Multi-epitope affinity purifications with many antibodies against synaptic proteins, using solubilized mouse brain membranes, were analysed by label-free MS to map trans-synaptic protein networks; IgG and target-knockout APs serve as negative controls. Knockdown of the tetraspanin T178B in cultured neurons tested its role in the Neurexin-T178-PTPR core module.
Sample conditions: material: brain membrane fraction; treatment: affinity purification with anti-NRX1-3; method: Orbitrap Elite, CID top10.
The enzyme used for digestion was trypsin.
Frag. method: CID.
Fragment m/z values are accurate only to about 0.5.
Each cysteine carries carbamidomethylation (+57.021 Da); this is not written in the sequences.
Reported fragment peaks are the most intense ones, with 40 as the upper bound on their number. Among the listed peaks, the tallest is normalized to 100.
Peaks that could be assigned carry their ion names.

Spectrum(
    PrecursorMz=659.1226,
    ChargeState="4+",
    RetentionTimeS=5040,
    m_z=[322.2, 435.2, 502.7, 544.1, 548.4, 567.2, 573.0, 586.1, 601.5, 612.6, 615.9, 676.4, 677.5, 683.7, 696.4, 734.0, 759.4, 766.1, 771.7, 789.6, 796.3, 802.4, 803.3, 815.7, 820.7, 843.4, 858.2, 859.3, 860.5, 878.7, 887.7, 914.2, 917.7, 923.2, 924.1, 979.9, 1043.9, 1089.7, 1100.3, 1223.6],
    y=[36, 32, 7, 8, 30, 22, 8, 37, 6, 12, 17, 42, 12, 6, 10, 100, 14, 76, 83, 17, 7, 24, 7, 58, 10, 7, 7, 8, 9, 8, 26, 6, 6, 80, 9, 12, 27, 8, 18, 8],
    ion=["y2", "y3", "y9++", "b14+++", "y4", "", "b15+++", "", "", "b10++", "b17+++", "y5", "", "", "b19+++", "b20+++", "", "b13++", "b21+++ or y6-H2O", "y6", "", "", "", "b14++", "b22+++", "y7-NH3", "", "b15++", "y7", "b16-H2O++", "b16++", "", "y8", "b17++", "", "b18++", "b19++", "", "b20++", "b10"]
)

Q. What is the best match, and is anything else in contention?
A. VLLHLTMHDYPPLVSGALQLLFR
Posterior probability: 0.99

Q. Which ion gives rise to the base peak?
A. The signal at m/z 734.0 is annotated b20+++: the first 20 residues (VLLHLTMHDYPPLVSGALQL), charge 3+.

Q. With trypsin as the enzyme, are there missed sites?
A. No missed cleavages.

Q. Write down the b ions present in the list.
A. b10, b13, b14, b15, b16, b17, b18, b19, b20 and b22.

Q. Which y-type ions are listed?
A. y2, y3, y4, y5, y6, y7, y8 and y9.